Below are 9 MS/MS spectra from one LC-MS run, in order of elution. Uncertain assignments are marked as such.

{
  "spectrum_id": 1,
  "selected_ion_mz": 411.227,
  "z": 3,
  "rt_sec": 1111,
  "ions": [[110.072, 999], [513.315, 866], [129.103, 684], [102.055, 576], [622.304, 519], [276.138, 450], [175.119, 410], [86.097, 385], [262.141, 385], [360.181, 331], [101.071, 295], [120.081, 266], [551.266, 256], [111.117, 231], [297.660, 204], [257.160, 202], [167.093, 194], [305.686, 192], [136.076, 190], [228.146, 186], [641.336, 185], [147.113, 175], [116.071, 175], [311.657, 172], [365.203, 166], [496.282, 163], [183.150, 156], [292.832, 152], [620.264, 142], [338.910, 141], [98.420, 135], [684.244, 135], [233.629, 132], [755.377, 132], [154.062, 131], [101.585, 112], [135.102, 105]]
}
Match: HRAE[+57.0215]APPLQR [very low, 30%]; [+57.0215]-HRAEAPPLQR [very low, 25%]; H[+57.0215]RAEAPPLQR [very low, 20%]; another sequence or form [very low, 25%]
Precursor neutral mass: 1230.659 Da
Ions assigned for the leading candidate:
* 86.10 = L/I immonium
* 101.07 = Q immonium
* 110.07 = H immonium
* 175.12 = y1
* 228.15 = internal-RA
* 257.16 = y4++
* 276.14 = b4++
* 305.69 = y5++
* 311.66 = b5++
* 360.18 = b6++
* 365.20 = b3
* 496.28 = y4-NH3
* 513.32 = y4
* 551.27 = b4
* 622.30 = b5

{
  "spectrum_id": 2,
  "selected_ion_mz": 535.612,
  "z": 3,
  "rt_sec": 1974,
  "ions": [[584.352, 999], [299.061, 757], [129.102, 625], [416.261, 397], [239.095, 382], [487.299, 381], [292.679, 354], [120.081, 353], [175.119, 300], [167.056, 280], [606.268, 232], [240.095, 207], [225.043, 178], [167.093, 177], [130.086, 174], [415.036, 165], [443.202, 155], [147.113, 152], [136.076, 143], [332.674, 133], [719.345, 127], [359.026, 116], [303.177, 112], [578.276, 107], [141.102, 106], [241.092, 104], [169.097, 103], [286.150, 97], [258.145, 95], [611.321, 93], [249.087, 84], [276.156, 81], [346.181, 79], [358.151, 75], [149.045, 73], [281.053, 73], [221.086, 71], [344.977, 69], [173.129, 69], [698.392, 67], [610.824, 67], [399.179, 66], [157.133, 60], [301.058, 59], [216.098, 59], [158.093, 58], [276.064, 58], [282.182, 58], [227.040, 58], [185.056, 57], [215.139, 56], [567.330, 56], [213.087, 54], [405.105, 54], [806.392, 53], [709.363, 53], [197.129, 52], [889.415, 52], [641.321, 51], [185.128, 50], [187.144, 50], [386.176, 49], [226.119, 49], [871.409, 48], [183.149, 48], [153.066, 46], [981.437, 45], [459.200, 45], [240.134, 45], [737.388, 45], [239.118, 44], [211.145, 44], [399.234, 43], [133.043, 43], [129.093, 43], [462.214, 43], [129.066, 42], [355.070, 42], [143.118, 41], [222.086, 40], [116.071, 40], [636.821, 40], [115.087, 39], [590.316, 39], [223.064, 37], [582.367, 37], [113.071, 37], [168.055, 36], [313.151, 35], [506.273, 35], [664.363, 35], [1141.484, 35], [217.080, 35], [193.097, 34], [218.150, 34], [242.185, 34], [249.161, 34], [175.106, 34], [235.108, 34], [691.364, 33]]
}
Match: [+57.0215]-FTHYLSTNPALQR [low, 45%]; FTH[+57.0215]YLSTNPALQR [very low, 25%]; another sequence or form [very low, 30%]
Precursor neutral mass: 1603.814 Da
Ions assigned for the leading candidate:
* 120.08 = F immonium
* 136.08 = Y immonium
* 158.09 = y1-NH3
* 175.12 = y1
* 282.18 = internal-PAL
* 286.15 = y2-NH3
* 292.68 = y5++
* 303.18 = y2
* 313.15 = internal-TNP
* 399.23 = y3-NH3
* 416.26 = y3
* 443.20 = b3
* 487.30 = y4
* 567.33 = y5-NH3
* 578.28 = a4
* 584.35 = y5
* 606.27 = b4
* 698.39 = y6
* 719.35 = b5
* 806.39 = b6
* 889.42 = b7-H2O

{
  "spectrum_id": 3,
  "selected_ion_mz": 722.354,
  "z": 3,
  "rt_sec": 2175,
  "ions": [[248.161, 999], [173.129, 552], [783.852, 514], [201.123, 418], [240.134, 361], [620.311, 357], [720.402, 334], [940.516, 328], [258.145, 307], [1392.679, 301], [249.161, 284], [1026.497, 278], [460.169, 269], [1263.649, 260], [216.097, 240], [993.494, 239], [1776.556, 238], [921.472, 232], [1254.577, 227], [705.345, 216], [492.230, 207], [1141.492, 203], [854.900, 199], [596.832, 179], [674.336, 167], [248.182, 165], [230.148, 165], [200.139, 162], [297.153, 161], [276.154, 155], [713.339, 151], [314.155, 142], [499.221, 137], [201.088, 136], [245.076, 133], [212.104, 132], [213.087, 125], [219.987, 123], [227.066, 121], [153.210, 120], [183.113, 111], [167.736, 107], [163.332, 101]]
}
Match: ISGAEDSIENIDTTVKEN[+0.9840]TK [high, 90%]
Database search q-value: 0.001
Precursor neutral mass: 2164.040 Da
Ions assigned:
* 173.13 = a2
* 183.11 = b2-H2O
* 201.09 = internal-AE
* 201.12 = b2
* 216.10 = internal-SGA
* 227.07 = internal-ED-H2O
* 230.15 = a3
* 240.13 = b3-H2O
* 245.08 = internal-ED
* 248.16 = y2
* 258.15 = b3
* 492.23 = y4
* 1026.50 = y19++
* 1263.65 = y11
* 1392.68 = y12

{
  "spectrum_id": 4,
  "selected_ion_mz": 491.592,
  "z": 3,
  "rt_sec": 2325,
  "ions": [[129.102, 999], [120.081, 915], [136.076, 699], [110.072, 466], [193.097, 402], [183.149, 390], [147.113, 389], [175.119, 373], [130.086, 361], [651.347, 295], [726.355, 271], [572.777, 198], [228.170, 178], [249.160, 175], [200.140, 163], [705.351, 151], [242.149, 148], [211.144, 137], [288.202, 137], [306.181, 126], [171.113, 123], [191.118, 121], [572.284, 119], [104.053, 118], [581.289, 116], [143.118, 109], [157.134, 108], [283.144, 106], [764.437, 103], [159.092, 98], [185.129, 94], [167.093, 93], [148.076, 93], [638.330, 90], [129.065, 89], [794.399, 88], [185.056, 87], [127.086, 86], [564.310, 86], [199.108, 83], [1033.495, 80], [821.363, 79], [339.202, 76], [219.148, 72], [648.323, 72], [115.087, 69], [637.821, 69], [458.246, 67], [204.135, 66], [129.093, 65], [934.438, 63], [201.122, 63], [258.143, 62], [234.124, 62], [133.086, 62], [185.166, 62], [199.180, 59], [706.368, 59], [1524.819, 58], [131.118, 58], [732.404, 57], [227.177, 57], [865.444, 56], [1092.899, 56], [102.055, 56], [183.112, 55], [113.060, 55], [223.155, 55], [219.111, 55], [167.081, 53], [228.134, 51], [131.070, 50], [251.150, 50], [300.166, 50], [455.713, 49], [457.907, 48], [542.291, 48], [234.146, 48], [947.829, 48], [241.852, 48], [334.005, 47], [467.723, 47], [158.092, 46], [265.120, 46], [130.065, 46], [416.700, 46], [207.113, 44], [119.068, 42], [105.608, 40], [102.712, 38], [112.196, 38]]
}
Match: TPIQVLH[+57.0215]EYGMK [low, 45%]; TPIQVLHE[+57.0215]YGMK [very low, 15%]; TPIQVLHEYGM[+57.0215]K [very low, 15%]; another sequence or form [very low, 25%]
Precursor neutral mass: 1471.754 Da
Ions assigned for the leading candidate:
* 102.06 = E immonium
* 104.05 = M immonium
* 110.07 = H immonium
* 129.10 = y1-H2O
* 130.09 = y1-NH3
* 136.08 = Y immonium
* 147.11 = y1
* 171.11 = a2
* 199.11 = b2
* 339.20 = internal-PIQ
* 457.91 = y11+++
* 458.25 = y11+++ M+1
* 467.72 = y7++
* 572.28 = y9-H2O++
* 572.78 = y9-NH3++
* 581.29 = y9++
* 637.82 = y10++
* 821.36 = y6
* 934.44 = y7
* 1033.50 = y8

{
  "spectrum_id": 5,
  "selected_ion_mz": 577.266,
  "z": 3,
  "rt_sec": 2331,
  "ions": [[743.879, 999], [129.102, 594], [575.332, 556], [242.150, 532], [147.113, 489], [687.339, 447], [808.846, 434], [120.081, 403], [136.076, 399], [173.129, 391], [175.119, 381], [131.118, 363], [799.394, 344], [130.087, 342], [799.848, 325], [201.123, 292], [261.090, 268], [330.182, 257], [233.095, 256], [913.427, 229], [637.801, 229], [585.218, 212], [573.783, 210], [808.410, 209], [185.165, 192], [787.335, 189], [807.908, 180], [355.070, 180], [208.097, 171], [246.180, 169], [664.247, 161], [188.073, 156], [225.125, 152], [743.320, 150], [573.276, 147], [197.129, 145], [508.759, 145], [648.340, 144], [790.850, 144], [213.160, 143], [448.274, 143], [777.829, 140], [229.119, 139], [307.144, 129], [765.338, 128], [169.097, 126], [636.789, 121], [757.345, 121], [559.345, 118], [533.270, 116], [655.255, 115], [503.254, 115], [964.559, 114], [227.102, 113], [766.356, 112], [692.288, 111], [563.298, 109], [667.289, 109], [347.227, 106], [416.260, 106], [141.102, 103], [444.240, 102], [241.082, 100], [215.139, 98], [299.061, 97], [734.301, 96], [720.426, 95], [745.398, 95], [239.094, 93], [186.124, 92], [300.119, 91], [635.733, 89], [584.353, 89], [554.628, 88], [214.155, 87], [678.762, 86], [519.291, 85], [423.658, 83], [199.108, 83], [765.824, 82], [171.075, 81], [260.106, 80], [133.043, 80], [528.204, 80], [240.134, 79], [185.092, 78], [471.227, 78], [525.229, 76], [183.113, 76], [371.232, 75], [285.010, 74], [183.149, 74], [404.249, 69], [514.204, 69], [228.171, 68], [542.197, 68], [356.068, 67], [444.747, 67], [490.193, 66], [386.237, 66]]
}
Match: ISGAEDSIENIDTTVK with a calcium ion in place of two protons (+37.947 Da) (unlocalised) [high, 90%]
Precursor neutral mass: 1728.776 Da
Ions assigned:
* 129.10 = y1-H2O
* 130.09 = y1-NH3
* 147.11 = y1
* 173.13 = a2
* 183.11 = b2-H2O
* 201.12 = b2
* 228.17 = y2-H2O
* 240.13 = b3-H2O
* 246.18 = y2
* 330.18 = y6-NH3++
* 347.23 = y3
* 448.27 = y4
* 563.30 = y5
* 636.79 = y11++
* 692.29 = y12-H2O++
* 765.34 = y14++
* 799.85 = y15-H2O++
* 808.85 = y15++

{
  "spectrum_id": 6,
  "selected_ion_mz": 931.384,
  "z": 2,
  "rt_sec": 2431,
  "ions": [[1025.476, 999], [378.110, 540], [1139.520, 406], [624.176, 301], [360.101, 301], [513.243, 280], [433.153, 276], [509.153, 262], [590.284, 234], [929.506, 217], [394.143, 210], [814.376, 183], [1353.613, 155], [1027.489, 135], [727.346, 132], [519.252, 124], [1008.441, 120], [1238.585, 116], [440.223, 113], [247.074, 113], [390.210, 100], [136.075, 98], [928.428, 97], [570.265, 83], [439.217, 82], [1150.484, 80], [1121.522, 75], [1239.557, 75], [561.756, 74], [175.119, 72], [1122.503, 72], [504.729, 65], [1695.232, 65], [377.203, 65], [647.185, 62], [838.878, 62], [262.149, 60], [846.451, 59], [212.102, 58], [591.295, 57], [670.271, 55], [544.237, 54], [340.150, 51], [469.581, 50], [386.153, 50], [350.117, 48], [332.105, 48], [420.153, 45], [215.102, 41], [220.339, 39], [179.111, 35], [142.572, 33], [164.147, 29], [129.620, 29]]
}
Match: C[+39.9949]SFMDVNPNSHAEQSR [moderate, 70%]; another sequence or form [very low, 30%]
Precursor neutral mass: 1860.753 Da
Ions assigned:
* 175.12 = y1
* 212.10 = internal-NP
* 215.10 = internal-DV
* 247.07 = internal-MD
* 262.15 = y2
* 350.12 = a3
* 360.10 = b3-H2O
* 378.11 = b3
* 390.21 = y3
* 394.14 = internal-FMD
* 504.73 = y9-NH3++
* 509.15 = b4
* 513.24 = y9++
* 519.25 = y4
* 561.76 = y10-NH3++
* 570.27 = y10++
* 590.28 = y5
* 624.18 = b5
* 727.35 = y6
* 814.38 = y7
* 928.43 = y8
* 1008.44 = y9-NH3
* 1025.48 = y9
* 1121.52 = y10-H2O
* 1122.50 = y10-NH3
* 1139.52 = y10
* 1238.59 = y11
* 1353.61 = y12

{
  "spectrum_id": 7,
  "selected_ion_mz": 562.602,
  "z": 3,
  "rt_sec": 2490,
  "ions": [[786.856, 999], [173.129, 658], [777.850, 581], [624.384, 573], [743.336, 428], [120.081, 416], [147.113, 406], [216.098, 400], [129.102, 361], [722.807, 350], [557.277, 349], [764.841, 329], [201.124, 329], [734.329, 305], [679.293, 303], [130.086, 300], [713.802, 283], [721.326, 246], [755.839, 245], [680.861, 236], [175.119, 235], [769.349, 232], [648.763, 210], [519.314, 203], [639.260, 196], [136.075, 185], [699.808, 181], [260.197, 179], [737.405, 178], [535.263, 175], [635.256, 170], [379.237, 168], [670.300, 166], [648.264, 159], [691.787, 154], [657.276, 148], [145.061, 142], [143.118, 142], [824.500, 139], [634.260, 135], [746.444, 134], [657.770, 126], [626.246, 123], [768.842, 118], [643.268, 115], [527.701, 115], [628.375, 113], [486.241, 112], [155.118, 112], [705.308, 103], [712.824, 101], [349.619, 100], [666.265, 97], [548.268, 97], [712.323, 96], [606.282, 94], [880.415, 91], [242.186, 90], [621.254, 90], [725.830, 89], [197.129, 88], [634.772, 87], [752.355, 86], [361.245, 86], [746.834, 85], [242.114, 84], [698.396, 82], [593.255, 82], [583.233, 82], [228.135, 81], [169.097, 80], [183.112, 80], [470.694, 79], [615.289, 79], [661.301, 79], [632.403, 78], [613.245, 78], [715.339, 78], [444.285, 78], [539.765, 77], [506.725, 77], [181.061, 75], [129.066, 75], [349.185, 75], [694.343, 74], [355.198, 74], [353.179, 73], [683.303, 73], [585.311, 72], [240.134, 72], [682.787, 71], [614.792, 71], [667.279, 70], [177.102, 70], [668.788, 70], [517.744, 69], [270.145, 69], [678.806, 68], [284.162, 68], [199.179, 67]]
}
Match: ISGAEDSIENIGTTIK with a calcium ion in place of two protons (+37.947 Da) (unlocalised) [high, 90%]
Precursor neutral mass: 1684.784 Da
Ions assigned:
* 129.10 = y1-H2O
* 130.09 = y1-NH3
* 147.11 = y1
* 173.13 = a2
* 183.11 = b2-H2O
* 201.12 = b2
* 216.10 = internal-SGA
* 240.13 = b3-H2O
* 242.19 = y2-H2O
* 260.20 = y2
* 361.25 = y3
* 444.29 = y4-H2O
* 519.31 = y5
* 606.28 = y11-NH3++
* 614.79 = y11++
* 615.29 = y11++ M+1
* 632.40 = y6
* 670.30 = y12-H2O++
* 734.33 = y14-H2O++
* 743.34 = y14++
* 746.44 = y7
* 777.85 = y15-H2O++
* 786.86 = y15++

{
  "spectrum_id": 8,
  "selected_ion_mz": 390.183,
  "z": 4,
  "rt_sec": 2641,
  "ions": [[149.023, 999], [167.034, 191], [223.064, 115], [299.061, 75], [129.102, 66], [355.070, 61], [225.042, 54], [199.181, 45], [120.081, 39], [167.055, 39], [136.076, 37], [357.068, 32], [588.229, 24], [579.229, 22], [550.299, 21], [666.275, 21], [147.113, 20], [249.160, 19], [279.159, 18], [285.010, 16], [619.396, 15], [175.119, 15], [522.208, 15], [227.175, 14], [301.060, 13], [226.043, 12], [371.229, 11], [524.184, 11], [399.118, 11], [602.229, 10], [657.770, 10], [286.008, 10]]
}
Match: IIGVDENEDFQLK, carrying a calcium ion in place of two protons (+37.947 Da) at an undetermined site [very low, 30%]; IIGVDENEDFQIK with a calcium ion in place of two protons (+37.947 Da) (unlocalised) [very low, 5%]; another sequence or form [moderate, 65%]
Precursor neutral mass: 1556.703 Da
Ions assigned for the leading candidate:
* 120.08 = F immonium
* 129.10 = y1-H2O
* 147.11 = y1
* 199.18 = a2
* 227.18 = b2
* 371.23 = y3-NH3
* 522.21 = y8-NH3++
* 579.23 = y9-H2O++
* 588.23 = y9++
* 657.77 = y11-NH3++
* 666.28 = y11++

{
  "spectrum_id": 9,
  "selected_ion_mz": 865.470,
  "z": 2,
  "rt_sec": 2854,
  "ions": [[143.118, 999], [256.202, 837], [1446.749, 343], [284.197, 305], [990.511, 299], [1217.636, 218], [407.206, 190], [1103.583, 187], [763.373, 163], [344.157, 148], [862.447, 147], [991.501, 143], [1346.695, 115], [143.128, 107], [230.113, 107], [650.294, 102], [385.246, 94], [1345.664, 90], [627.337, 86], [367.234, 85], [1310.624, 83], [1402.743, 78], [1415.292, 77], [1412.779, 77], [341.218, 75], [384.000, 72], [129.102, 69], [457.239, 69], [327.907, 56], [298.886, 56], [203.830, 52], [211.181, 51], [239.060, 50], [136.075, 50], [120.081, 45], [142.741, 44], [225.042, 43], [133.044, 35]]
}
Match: [+57.0215]-ILTQNIQVIQDTMR [moderate, 65%]; another sequence or form [very low, 35%]
Precursor neutral mass: 1728.925 Da
Ions assigned:
* 143.12 = a1
* 230.11 = internal-TQ
* 256.20 = a2
* 284.20 = b2
* 341.22 = internal-IQV
* 344.16 = internal-TQN
* 367.23 = b3-H2O
* 385.25 = b3
* 407.21 = y3
* 457.24 = internal-LTQN
* 627.34 = b5
* 650.29 = y5
* 763.37 = y6
* 862.45 = y7
* 990.51 = y8
* 1103.58 = y9
* 1217.64 = y10
* 1345.66 = y11
* 1446.75 = y12

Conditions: Sample species: Mus musculus. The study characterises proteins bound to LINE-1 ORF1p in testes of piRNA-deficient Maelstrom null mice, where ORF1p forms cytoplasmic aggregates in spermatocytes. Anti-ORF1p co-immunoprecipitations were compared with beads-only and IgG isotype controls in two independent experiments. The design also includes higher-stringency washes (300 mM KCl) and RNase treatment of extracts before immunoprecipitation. Experimental condition: strain: C57BL/6; material: testis extract; genotype: Mael knockout; time: 3 months of age; treatment: anti-ORF1p immunoprecipitation; rnase treatment: RNase A, T1 and I. Protease used: trypsin. Acquisition: HCD on Q Exactive.